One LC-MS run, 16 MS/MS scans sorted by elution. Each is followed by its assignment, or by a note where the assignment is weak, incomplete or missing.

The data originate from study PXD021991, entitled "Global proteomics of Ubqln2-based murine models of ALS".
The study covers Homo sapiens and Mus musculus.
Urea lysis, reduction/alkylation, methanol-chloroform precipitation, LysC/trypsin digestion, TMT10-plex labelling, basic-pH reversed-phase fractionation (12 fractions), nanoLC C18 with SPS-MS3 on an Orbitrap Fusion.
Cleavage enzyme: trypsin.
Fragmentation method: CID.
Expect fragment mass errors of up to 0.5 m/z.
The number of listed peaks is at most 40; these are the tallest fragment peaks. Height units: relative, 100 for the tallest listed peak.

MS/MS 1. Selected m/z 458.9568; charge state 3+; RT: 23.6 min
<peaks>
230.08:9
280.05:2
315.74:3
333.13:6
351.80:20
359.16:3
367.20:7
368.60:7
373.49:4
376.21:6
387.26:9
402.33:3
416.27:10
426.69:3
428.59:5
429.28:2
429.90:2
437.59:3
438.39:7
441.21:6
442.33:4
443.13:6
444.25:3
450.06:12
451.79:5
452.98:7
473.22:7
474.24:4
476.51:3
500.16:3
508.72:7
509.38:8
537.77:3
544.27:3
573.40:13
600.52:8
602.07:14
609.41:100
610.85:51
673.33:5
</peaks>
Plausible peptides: not identified
Observed mass: 1373.849 Da

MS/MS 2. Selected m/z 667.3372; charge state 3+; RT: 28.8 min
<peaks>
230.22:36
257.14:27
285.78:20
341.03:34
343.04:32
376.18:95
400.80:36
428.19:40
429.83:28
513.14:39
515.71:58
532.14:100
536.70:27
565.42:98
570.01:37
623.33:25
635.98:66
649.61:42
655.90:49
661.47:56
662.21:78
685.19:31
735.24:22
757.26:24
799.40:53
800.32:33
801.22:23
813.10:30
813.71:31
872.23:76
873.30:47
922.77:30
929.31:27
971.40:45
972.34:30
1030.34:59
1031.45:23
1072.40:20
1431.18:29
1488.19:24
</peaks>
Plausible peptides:
1. (tmt)-EPEVPFTTDPSGNPAGR (confidence 55%)
2. other (confidence 45%)
Observed mass: 1998.990 Da
Annotated peaks:
428.19 a2
536.70 y11 2+
623.33 b9 2+
661.47 precursor-H2O 3+
971.40 y10
972.34 y10 iso1
1072.40 y11

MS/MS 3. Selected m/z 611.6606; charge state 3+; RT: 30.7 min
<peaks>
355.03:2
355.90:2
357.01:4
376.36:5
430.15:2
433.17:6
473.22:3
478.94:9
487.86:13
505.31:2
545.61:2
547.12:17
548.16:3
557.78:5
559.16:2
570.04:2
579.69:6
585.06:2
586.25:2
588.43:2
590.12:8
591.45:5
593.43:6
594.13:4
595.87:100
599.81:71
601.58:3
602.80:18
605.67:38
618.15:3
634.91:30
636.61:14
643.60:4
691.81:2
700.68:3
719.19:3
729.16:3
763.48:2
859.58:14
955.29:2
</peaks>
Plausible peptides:
1. (tmt)-AVQC(cam)GNPGTTANGK(tmt) (confidence 90%)
Observed mass: 1831.960 Da
Annotated peaks:
376.36 y1
433.17 y2
478.94 b7 2+ or y8-H2O 2+
487.86 y8 2+
547.12 y3
548.16 y3 iso1
557.78 b9 2+
605.67 precursor-H2O 3+
618.15 y4
634.91 b11-H2O 2+
719.19 y5

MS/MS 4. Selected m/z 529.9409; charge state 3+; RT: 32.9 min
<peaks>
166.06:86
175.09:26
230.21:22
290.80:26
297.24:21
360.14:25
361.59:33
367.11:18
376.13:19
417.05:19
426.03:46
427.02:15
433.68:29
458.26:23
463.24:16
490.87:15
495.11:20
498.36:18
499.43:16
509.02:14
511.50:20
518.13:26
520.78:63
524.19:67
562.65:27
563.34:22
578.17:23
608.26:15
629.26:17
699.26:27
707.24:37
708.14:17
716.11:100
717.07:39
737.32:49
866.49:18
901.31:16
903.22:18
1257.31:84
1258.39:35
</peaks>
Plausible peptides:
1. (tmt)-HQIEEEFDRR (confidence 99%)
From protein: Huntingtin (Htt, P42859); Observed mass: 1586.801 Da
Annotated peaks:
166.06 y2 2+
175.09 y1
297.24 y4 2+
361.59 y5 2+
367.11 b1
417.05 y6-H2O 2+
426.03 y6 2+
433.68 b5 2+
490.87 y7 2+
495.11 b2
498.36 b6 2+
524.19 precursor-H2O 3+
562.65 b7-H2O 2+
608.26 b3
629.26 b8 2+
707.24 b9 2+
737.32 b4
866.49 b5
1257.31 b8
1258.39 b8 iso1

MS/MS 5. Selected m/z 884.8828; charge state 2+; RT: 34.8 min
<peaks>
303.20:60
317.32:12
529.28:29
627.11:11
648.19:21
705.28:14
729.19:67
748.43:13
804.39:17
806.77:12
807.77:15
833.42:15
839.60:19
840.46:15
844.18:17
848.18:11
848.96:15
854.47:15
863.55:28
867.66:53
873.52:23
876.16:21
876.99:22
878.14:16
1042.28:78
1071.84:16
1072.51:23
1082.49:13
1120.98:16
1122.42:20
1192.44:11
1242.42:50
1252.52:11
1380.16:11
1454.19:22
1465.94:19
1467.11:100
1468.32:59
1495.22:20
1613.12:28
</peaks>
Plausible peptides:
1. (tmt)-C(cam)EEGWTGAAC(cam)DQR (confidence 90%)
Observed mass: 1767.751 Da
Annotated peaks:
303.20 y2
648.19 b3
705.28 b4

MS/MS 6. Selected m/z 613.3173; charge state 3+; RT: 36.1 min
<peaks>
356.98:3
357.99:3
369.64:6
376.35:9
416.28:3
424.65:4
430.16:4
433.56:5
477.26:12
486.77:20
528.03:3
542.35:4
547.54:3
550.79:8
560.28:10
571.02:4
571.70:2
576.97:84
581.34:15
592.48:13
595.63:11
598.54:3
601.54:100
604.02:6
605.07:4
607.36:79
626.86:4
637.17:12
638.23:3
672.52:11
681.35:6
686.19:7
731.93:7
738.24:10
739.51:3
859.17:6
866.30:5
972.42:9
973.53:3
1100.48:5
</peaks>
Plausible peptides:
1. (tmt)-EQEENIQTC(cam)TK(tmt) (confidence 99%)
Observed mass: 1836.930 Da
Annotated peaks:
369.64 y4 2+
376.35 y1
430.16 b5 2+
433.56 y5 2+
477.26 y2
486.77 b6 2+
547.54 y7 2+
550.79 b7 2+
592.48 b8-H2O 2+
601.54 b8 2+
607.36 precursor-H2O 3+
637.17 y3
638.23 y3 iso1
672.52 b9-H2O 2+
681.35 b9 2+
738.24 y4
859.17 b5
866.30 y5
972.42 b6
973.53 b6 iso1
1100.48 b7

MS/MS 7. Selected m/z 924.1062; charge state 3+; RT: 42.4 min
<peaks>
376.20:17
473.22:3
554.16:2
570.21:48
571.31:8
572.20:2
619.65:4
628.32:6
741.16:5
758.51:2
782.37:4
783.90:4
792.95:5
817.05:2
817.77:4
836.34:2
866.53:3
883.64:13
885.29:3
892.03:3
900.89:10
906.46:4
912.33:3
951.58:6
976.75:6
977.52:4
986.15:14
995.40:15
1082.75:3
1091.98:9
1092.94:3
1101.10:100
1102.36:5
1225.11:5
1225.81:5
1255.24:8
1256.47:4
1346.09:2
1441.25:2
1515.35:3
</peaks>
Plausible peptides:
1. (tmt)-TGSEHNGPMDGQSGSETSPDPPK(tmt) (confidence 99%)
From protein: Heat shock 70 kDa protein 4L (Hspa4l, P48722); Observed mass: 2769.297 Da
Annotated peaks:
376.20 y1
473.22 y2
570.21 y3
571.31 y3 iso1
628.32 b10 2+
741.16 b5
758.51 y13 2+
782.37 y5
783.90 b14-H2O 2+
792.95 b14 2+
836.34 b15 2+
900.89 b16 2+
912.33 b7
951.58 b17 2+
986.15 b18-H2O 2+ or b18-NH3 2+
995.40 b18 2+
1091.98 b20-H2O 2+
1101.10 b20 2+
1255.24 b10

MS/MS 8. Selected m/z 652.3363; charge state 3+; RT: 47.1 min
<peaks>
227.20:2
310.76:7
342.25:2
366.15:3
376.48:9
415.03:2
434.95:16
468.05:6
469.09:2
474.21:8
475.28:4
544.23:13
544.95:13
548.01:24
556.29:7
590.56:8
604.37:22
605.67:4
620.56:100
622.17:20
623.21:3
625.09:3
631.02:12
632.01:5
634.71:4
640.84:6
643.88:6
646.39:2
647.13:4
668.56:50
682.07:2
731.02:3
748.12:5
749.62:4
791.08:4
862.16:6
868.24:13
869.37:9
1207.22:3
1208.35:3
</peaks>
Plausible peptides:
1. (tmt)-EDAHADPEIQPM(ox)K(tmt) (confidence 99%)
Observed mass: 1953.987 Da
Annotated peaks:
310.76 y3 2+
376.48 y1
434.95 b6 2+
474.21 b2
544.23 y7 2+
548.01 b8 2+
604.37 b9 2+
620.56 y3
646.39 precursor-H2O 3+
668.56 b10 2+
682.07 b4
868.24 b6
869.37 b6 iso1

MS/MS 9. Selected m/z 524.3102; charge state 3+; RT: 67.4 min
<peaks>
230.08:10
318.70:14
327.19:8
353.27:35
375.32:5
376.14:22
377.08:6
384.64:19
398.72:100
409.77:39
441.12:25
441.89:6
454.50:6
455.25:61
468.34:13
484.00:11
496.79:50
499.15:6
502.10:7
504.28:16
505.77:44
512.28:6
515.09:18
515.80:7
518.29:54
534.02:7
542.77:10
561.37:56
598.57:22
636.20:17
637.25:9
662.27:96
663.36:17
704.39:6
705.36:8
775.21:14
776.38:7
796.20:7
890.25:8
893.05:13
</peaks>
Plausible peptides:
1. (tmt)-LGVHC(cam)ITGQK(tmt) (confidence 99%)
Observed mass: 1569.909 Da
Annotated peaks:
318.70 b4 2+
376.14 y1
377.08 y1 iso1
398.72 b5 2+
455.25 b6 2+
468.34 y6 2+
496.79 b7-H2O 2+
499.15 b3
504.28 y2
505.77 b7 2+
518.29 precursor-H2O 3+
561.37 y3
598.57 b9 2+
636.20 b4
637.25 b4 iso1
662.27 y4
663.36 y4 iso1
775.21 y5
776.38 y5 iso1
796.20 b5

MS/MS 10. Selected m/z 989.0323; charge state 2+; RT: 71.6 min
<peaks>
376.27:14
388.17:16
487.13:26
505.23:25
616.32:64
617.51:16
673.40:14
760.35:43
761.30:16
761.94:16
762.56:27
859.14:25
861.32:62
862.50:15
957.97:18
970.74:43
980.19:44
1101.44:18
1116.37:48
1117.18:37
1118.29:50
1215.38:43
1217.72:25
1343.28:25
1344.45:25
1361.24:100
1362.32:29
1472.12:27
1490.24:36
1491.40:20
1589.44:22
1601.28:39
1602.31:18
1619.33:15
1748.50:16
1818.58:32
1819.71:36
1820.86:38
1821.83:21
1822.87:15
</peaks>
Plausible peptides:
1. (tmt)-GTVEGSVQEVQEEK(tmt) (confidence 99%)
Observed mass: 1976.050 Da
Annotated peaks:
376.27 y1
388.17 b2
487.13 b3
505.23 y2
616.32 b4
617.51 b4 iso1
673.40 b5
760.35 b6
761.30 b6 iso1
859.14 b7
861.32 y5
862.50 y5 iso1
980.19 precursor-H2O 2+
1101.44 y7-NH3
1116.37 b9
1117.18 b9 iso1
1118.29 y7
1215.38 b10
1217.72 y8
1361.24 y10
1362.32 y10 iso1
1589.44 y12

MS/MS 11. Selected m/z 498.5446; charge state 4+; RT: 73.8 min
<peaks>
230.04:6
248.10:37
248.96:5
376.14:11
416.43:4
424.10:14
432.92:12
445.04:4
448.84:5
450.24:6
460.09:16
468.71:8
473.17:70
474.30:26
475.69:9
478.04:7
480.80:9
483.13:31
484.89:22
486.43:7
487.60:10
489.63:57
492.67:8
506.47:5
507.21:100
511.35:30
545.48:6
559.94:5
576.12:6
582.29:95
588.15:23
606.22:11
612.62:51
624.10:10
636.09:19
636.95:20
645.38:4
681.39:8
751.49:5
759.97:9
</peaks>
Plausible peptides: no peptide assigned
Observed mass: 1990.149 Da

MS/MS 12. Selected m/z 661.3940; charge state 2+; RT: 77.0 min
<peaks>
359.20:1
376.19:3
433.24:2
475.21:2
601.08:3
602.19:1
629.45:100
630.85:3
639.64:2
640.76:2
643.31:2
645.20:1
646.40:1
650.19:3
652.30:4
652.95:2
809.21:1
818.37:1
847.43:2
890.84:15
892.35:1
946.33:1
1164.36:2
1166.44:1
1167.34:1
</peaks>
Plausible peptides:
1. (tmt)-ELEM(ox)VVK(tmt) (confidence 80%)
2. (tmt)-ELVEM(ox)VK(tmt) (confidence 10%)
The evidence is split between these peptides.
Observed mass: 1320.773 Da
Annotated peaks (first sequence):
376.19 y1
475.21 y2
601.08 b3
602.19 b3 iso1
652.30 precursor-H2O 2+

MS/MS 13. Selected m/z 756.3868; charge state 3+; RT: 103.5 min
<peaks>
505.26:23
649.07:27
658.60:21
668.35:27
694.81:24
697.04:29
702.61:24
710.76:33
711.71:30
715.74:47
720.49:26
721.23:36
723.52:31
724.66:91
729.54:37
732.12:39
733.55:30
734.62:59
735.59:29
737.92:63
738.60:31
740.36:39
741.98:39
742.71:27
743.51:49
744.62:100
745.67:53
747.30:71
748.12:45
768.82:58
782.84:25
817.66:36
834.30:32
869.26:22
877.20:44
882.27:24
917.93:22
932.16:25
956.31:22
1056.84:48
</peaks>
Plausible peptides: none found
Observed mass: 2266.139 Da

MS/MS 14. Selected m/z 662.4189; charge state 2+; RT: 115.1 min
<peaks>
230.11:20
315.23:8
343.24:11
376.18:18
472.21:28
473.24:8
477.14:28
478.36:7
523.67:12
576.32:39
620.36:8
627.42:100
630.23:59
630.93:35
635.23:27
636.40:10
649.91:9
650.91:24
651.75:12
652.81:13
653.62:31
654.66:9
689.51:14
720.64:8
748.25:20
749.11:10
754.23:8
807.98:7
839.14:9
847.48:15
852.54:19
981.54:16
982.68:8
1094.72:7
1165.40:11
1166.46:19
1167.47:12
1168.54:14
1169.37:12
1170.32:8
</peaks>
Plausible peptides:
1. (tmt)-LEYIVTK(tmt) (confidence 99%)
Observed mass: 1322.823 Da
Annotated peaks:
315.23 a1
343.24 b1
376.18 y1
472.21 b2
473.24 b2 iso1
477.14 y2
576.32 y3
635.23 b3
636.40 b3 iso1
653.62 precursor-H2O 2+
689.51 y4
748.25 b4
749.11 b4 iso1
847.48 b5
852.54 y5
981.54 y6
982.68 y6 iso1

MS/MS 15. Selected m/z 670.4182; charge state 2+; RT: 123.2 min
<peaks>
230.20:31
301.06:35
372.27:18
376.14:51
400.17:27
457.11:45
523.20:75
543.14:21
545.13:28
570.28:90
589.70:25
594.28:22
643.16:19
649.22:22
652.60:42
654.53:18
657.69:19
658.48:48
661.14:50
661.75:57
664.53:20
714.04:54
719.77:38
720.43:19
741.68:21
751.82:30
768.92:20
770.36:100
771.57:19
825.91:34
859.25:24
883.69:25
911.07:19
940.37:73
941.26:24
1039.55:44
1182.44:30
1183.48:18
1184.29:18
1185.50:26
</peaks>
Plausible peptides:
1. (tmt)-AVGLPLGLSAGR (confidence 90%)
Observed mass: 1338.822 Da
Annotated peaks:
301.06 b1
372.27 a2
400.17 b2
457.11 b3
543.14 y6-NH3
570.28 b4
649.22 b5-H2O
661.75 precursor-H2O 2+
770.36 y8
940.37 y10
941.26 y10 iso1
1039.55 y11

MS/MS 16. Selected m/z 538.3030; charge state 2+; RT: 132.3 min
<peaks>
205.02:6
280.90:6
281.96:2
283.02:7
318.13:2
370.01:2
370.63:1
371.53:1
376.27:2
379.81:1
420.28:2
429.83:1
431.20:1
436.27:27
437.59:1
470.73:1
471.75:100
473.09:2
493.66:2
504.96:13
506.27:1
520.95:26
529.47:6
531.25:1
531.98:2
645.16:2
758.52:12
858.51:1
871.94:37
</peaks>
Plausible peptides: none found
Observed mass: 1074.591 Da